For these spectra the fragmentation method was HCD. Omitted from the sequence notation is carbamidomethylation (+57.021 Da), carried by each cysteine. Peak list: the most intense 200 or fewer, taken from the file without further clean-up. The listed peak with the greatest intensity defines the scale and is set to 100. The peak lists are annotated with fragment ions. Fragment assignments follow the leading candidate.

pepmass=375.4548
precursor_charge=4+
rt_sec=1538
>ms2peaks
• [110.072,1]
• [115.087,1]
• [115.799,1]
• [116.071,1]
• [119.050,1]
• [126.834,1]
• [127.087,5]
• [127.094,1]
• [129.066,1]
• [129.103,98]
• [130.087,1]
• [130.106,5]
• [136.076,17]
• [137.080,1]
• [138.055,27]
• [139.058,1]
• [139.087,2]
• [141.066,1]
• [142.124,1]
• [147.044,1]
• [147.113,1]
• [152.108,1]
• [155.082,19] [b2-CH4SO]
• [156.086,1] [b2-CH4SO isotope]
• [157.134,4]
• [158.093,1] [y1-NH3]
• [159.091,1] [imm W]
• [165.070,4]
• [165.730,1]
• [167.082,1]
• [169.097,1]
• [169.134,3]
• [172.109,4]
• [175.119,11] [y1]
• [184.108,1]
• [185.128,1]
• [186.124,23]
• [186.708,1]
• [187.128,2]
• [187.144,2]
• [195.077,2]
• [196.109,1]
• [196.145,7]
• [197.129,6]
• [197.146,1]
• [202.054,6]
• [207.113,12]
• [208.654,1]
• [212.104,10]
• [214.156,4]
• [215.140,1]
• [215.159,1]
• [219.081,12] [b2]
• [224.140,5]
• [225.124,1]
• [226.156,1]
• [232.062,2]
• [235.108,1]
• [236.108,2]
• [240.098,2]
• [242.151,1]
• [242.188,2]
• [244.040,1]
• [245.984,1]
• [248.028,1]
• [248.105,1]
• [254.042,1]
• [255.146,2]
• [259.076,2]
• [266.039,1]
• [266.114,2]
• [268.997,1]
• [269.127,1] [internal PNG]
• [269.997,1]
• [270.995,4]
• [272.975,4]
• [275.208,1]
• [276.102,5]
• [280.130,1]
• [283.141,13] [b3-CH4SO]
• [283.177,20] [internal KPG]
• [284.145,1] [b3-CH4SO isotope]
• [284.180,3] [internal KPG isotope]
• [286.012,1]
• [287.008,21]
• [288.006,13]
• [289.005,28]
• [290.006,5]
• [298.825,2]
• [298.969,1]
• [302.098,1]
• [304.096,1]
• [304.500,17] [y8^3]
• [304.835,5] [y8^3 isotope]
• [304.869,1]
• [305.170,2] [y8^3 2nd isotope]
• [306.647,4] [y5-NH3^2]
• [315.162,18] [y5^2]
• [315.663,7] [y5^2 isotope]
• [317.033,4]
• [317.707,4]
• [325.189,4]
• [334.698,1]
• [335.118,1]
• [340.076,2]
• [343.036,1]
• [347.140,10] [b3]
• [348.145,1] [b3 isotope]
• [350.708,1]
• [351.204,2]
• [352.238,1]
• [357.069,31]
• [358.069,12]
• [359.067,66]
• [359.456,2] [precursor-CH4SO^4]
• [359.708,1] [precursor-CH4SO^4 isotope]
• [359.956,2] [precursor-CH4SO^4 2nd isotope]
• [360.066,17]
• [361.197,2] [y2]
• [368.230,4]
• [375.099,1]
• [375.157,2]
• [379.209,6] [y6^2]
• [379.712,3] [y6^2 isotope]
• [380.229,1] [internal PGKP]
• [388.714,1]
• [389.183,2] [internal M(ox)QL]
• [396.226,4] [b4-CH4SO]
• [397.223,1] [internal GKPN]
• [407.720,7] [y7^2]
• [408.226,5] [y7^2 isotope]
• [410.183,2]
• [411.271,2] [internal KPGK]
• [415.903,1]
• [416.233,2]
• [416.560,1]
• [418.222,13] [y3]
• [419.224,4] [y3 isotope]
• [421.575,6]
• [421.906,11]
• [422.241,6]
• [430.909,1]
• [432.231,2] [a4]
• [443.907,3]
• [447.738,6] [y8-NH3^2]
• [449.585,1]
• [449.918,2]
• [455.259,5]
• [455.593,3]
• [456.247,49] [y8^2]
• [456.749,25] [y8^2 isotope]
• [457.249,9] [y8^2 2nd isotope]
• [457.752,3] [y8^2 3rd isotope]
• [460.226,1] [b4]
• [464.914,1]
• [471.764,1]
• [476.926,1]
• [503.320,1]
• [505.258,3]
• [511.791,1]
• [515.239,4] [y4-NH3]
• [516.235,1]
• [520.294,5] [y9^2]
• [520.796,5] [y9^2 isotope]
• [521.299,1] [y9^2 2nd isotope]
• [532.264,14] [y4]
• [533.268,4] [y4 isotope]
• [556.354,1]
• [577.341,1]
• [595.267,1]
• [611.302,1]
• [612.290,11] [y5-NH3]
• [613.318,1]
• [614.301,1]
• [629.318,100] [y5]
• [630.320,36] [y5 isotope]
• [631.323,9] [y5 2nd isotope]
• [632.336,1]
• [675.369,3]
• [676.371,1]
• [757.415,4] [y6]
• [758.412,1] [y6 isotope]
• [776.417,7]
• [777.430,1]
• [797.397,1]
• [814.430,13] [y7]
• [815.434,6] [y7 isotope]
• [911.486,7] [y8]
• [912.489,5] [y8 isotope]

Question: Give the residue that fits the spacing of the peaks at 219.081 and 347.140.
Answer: The separation is 128.059, consistent with glutamine (Q) at residue mass 128.059.

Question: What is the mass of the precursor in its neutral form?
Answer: The calculation (m/z − 1.00728) × 4 returns 1497.790 Da.

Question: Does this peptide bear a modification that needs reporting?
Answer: Yes. Modification entry: oxidation on M2.

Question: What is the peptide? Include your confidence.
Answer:
* AM(ox)QLKPGKPNGWR (0.99)

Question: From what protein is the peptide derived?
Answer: ADP-ribosylhydrolase ARH1 (ADPRH, P54922), residues 107 to 119.

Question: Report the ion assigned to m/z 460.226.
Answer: The peak at m/z 460.226 comes from b4, that is, the first 4 residues (AMQL), charge 1+.